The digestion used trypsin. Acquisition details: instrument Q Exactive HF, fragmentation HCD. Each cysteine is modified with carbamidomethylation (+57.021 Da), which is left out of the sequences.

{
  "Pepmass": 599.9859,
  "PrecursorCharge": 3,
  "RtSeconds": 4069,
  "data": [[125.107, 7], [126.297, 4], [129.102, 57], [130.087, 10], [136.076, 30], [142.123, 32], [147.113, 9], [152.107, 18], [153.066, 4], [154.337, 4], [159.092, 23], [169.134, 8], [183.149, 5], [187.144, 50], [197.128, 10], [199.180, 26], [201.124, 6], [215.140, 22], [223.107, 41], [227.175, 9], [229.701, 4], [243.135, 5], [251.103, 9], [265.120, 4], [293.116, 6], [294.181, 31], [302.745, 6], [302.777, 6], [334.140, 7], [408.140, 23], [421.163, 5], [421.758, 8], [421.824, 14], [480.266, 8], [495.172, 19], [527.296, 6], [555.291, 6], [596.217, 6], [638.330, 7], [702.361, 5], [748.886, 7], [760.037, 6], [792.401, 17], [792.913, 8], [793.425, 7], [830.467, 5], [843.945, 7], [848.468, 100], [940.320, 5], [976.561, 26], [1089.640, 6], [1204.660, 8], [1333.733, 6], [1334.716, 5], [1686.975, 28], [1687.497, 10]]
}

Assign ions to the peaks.
y1 +K at 147.113; y2 +F at 294.181; y3 +W at 480.266; y5 +SA at 638.330; y7 +PL at 848.468; y8 +K at 976.561; y9 +L at 1089.640; y10 +D at 1204.660; y11 +E at 1333.733; y12++ +Y at 748.886; y13++ +S at 792.401; b2 +LT at 215.140; y1-H2O at 129.102; y1-NH3 at 130.087; y7-H2O at 830.467; b2-H2O at 197.128; a2 at 187.144; internal LS at 201.124; internal SY-CO at 223.107; internal SY at 251.103; internal YE-CO at 265.120; internal YE at 293.116; internal YED at 408.140; internal SYED at 495.172; internal PLSAW at 555.291; internal PLSAWF at 702.361; immonium Y at 136.076; immonium W at 159.092

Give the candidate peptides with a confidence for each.
LTSYEDLKPLSAWFK (confidence 0.99)

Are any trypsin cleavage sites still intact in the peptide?
None were missed.

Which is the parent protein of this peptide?
Glycogen debranching enzyme (CG9485-RB, C7LAB1), residues 1091 to 1105 (other genes whose proteins hold it: 3).